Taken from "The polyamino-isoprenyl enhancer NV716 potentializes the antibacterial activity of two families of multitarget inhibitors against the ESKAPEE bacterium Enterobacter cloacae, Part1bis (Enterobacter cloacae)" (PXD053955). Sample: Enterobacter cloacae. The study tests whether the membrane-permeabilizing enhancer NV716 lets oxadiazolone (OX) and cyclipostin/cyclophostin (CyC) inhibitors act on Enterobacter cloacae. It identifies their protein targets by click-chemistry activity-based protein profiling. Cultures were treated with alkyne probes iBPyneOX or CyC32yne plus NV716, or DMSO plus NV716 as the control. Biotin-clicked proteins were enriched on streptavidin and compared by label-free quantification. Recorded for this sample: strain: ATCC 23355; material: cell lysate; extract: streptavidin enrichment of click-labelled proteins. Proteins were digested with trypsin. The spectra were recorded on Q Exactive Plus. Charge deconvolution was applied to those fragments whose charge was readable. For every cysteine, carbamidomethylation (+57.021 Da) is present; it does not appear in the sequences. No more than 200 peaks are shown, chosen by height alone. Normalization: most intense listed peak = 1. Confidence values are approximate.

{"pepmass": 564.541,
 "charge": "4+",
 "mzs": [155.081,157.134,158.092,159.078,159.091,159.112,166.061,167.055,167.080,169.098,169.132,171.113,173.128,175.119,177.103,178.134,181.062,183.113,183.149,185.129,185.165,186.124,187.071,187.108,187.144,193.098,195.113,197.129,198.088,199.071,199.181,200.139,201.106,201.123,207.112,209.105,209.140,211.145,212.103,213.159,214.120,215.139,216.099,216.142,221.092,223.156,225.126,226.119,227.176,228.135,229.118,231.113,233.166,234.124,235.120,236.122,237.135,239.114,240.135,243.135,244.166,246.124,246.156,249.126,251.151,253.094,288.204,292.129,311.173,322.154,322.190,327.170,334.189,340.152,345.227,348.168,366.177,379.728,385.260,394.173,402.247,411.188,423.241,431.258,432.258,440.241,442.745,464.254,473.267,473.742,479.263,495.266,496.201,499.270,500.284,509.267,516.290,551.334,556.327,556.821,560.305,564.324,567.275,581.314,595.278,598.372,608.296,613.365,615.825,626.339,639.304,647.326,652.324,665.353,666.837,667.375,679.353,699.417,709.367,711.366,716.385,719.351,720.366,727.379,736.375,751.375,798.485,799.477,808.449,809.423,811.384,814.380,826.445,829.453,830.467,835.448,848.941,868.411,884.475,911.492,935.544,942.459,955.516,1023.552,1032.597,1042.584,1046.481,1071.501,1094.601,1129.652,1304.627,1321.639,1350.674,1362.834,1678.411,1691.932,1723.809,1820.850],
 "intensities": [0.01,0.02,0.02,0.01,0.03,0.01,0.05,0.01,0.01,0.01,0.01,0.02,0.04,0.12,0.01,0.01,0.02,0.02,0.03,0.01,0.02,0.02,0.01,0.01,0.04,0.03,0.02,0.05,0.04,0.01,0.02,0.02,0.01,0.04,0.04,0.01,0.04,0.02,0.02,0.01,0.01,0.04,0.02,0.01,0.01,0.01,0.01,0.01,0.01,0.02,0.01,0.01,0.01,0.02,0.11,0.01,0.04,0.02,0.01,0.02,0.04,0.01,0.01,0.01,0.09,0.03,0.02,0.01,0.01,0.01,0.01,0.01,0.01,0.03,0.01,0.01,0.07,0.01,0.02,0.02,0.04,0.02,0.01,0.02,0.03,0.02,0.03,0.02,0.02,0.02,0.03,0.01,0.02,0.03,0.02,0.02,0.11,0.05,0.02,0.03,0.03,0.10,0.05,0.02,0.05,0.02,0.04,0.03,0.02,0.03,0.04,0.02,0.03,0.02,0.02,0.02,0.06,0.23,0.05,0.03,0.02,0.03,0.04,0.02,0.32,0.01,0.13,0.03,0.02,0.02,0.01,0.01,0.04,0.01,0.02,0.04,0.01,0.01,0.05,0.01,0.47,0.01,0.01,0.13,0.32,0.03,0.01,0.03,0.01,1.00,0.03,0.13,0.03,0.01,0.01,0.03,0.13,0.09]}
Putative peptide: IHDLFTVPHTCVVGYNNIR [0.99]
Molecular formula: C101H155N29O28S | Calculated mass: 2254.1317 Da | Observed mass: 2254.135 Da | Order taken from the database: I1-H2, F5-T6, H9-T10
Labelled peaks:
158.092 y(1)-NH3
175.119 y(1)
223.156 a(2)
240.135 b(4) 2+
251.151 b(2)
288.204 y(2)
334.189 int. VPH
348.168 b(3)-H2O
366.177 b(3)
402.247 y(3)
479.263 b(4)
496.201 int. PHTC
516.290 y(4)
581.314 b(10) 2+
652.324 b(11)-H2O 2+
666.837 y(11) 2+
679.353 y(5)
709.367 b(6)-H2O
719.351 y(6)-NH3
727.379 b(6)
736.375 y(6)
826.445 b(7)
835.448 y(7)
1321.639 b(11)